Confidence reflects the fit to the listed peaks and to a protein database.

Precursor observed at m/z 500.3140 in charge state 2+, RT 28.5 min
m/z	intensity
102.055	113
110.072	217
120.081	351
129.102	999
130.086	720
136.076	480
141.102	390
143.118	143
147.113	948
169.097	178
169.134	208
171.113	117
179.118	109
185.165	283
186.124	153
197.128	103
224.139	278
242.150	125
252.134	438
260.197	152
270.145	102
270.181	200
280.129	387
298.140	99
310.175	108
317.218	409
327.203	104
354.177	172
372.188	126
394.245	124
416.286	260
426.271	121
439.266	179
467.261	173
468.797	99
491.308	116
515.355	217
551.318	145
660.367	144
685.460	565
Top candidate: [Carbamidomethyl]-EKGIVVGIK [55%]; alternatively EK[Carbamidomethyl]GIVVGIK [15%]
Localization is not certain.
Ion assignments (best match):
m/z 102.055: imm. E
m/z 129.102: y1-H2O
m/z 130.086: y1-NH3
m/z 147.113: y1
m/z 260.197: y2
m/z 270.181: internal GIV
m/z 298.140: b2-NH3
m/z 317.218: y3
m/z 354.177: b3-H2O
m/z 372.188: b3
m/z 416.286: y4
m/z 467.261: b4-H2O
m/z 491.308: parent-H2O^2+
m/z 515.355: y5
m/z 685.460: y7

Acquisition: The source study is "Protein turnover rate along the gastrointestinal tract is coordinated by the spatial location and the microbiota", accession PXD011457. The biological source of the sample is Mus musculus. Sample details: fraction: SAX fraction pH 11. Digestion enzyme: trypsin. Acquired with HCD fragmentation.